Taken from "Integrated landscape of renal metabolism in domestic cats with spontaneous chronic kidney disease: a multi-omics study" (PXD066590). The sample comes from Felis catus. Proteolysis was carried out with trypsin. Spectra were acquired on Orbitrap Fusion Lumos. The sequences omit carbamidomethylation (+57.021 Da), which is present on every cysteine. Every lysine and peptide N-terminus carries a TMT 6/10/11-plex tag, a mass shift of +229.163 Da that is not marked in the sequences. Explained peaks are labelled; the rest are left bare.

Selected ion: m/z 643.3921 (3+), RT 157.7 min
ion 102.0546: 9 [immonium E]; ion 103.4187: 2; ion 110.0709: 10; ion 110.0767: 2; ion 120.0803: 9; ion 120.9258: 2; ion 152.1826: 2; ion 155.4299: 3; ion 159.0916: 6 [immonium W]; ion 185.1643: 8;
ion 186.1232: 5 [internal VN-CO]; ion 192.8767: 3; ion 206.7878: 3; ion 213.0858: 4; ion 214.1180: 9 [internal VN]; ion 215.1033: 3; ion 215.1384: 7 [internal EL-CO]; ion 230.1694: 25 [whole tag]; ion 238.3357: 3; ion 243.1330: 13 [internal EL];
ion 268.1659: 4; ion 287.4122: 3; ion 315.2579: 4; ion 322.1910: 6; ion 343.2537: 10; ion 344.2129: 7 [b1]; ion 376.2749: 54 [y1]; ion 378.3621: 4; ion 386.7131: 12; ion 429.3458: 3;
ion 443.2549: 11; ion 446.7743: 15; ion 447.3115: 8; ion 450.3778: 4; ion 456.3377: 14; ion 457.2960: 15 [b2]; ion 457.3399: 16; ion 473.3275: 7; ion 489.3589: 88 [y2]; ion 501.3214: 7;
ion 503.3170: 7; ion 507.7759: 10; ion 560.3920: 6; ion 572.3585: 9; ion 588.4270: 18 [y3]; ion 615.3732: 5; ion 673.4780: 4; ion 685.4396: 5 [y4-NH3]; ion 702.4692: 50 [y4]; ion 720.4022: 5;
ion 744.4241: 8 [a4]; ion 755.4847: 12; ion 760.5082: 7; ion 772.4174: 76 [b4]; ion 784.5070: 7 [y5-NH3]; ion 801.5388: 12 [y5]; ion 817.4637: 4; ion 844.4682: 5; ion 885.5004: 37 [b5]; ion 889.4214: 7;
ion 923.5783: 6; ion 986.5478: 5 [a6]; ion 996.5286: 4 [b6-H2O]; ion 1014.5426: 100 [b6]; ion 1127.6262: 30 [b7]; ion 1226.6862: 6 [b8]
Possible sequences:
- NLWELELVNVLK - firm
Modified residues: only the fixed ones | Precursor error: -0.2 ppm | Bonds covered: 10 of 11 | Protein: Ankyrin repeat and sterile alpha motif domain containing 1A (ANKS1A, A0ABI8A7W1) | Measured neutral mass: 1927.154 Da